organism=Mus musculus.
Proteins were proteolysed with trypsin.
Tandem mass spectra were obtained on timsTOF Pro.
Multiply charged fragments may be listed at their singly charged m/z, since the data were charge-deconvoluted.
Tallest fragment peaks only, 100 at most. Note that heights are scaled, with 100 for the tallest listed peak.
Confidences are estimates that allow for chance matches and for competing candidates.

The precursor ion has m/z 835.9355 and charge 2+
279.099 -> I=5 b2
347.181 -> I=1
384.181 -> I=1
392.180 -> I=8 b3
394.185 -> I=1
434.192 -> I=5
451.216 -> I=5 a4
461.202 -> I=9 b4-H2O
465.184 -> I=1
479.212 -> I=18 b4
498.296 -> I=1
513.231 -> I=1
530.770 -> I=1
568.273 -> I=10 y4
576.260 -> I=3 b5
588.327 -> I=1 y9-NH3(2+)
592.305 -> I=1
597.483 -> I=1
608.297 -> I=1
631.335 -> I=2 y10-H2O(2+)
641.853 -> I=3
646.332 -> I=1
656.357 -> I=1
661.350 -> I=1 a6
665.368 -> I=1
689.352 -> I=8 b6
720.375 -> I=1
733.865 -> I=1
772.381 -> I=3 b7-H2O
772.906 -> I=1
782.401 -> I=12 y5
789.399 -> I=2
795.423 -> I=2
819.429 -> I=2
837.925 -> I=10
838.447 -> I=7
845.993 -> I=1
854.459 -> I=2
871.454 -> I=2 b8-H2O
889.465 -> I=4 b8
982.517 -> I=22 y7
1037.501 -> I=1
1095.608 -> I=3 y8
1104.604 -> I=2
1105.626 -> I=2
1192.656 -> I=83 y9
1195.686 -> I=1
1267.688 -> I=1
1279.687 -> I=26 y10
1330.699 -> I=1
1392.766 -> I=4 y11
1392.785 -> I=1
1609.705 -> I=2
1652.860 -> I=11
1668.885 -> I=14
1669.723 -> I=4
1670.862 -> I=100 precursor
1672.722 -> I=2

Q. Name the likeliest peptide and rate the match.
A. YDLSPITVK(+86.04)YTER 0.90

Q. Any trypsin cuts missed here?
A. No site was missed.

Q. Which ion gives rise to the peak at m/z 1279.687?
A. Peak at m/z 1279.687, assigned y10: the last 10 residues (SPITVKYTER), charge 1+.

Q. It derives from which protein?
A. Endoplasmic reticulum-Golgi intermediate compartment protein 1 (Ergic1, Q9DC16), residues 233 to 245.

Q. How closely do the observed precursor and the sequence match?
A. Error in ppm: +0.1 (calculated m/z 835.9354).